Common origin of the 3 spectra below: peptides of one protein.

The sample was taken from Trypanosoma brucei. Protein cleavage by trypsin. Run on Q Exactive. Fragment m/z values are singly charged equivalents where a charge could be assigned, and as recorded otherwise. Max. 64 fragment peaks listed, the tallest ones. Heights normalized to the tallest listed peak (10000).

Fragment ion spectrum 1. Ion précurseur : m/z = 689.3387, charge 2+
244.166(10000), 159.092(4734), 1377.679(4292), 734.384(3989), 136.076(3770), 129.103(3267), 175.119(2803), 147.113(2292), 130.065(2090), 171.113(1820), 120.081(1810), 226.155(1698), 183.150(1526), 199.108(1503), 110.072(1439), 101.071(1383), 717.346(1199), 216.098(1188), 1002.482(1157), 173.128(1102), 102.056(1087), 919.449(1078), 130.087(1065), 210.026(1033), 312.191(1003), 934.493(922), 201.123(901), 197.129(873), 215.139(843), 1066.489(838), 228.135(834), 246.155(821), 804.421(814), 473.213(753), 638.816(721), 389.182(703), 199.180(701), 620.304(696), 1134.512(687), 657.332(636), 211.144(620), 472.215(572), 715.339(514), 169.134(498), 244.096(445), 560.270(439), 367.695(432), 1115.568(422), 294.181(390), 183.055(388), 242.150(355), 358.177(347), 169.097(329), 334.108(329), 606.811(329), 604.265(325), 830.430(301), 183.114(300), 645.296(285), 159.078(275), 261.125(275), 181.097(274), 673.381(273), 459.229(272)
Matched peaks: 147.113 y1 +K, 244.166 y2 +P, 620.304 y5 +FND, 804.421 y7 +AL, 919.449 y8 +D, 1066.489 y9 +M(ox), 638.816 y11(2+) +PL, 199.108 b2 +TP, 312.191 b3 +L, 459.229 b4 +M(ox), 645.296 b6 +DA, 1134.512 b10, 129.103 y1-18, 130.087 y1-17, 226.155 y2-18, 1115.568 y10-64, 181.097 b2-18, 294.181 b3-18, 171.113 a2, 1377.679 precursor, 334.108 M(ox)DA internal, 358.177 PLM(ox) internal, 657.332 PLM(ox)DAL internal, 120.081 imm F
Potential peptides:
1) TPLM(ox)DALFNDPK [confident]

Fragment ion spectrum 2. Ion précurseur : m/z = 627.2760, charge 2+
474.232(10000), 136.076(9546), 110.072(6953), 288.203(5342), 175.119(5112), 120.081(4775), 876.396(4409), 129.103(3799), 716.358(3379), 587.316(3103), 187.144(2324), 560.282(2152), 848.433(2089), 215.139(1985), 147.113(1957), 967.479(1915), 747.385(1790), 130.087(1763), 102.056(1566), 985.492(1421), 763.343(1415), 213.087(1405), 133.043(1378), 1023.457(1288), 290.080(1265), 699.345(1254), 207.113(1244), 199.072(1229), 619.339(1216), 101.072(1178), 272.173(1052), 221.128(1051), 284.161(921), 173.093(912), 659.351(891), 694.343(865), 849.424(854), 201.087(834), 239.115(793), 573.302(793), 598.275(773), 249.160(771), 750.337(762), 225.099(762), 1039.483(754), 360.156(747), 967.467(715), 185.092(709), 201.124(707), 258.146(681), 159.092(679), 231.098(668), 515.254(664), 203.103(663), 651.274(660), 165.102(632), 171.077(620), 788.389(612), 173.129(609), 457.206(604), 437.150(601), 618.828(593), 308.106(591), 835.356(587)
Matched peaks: 175.119 y1 +R, 474.232 y4 +PSD, 587.316 y5 +I, 716.358 y6 +E, 876.396 y7 +C(cam), 1023.457 y8 +F, 231.098 b2 +ET, 457.206 y4-17, 213.087 b2-18, 360.156 b3-18, 102.056 a1, 203.103 a2, 437.150 FC(cam)E internal, 120.081 imm F, 133.043 imm C(cam)
Potential peptides:
1) ETFC(cam)EIPSDR [confident]

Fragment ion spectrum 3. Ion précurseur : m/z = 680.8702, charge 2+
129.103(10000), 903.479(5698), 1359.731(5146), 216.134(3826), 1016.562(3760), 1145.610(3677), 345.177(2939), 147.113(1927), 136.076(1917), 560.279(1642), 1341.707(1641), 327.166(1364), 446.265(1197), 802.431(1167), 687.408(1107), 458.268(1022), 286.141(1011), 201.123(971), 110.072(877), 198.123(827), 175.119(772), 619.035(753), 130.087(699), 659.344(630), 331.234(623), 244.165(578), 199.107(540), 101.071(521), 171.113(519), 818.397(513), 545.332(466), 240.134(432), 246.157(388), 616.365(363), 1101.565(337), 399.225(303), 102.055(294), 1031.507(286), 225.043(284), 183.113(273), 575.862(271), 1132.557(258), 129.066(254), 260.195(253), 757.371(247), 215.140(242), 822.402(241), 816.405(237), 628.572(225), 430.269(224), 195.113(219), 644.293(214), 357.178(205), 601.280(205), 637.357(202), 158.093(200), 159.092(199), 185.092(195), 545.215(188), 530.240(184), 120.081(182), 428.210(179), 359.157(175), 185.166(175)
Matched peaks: 147.113 y1 +K, 260.195 y2 +I, 331.234 y3 +A, 446.265 y4 +D, 545.332 y5 +V, 616.365 y6 +A, 687.408 y7 +A, 802.431 y8 +D, 903.479 y9 +T, 1016.562 y10 +I, 1145.610 y11 +E, 637.357 y12(2+) +K, 216.134 b2 +SK, 345.177 b3 +E, 458.268 b4 +I, 816.405 b8, 129.103 y1-18, 130.087 y1-17, 198.123 b2-18, 199.107 b2-17, 327.166 b3-18, 430.269 a4, 171.113 AV internal, 215.140 IT internal, 286.141 AVD internal, 357.178 DAAV internal, 359.157 TDAA internal, 399.225 VDAI internal, 102.055 imm E
Potential peptides:
1) SKEITDAAVDAIK [confident]

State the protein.
2,3-bisphosphoglycerate-independent phosphoglycerate mutase (PGAM, Q38AH1).

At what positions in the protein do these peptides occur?
TPLMDALFNDPK (40-51), ETFCEIPSDR (377-386), SKEITDAAVDAIK (397-409).

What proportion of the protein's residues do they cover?
The peptides cover 35 of the 551 residues, i.e. 6%.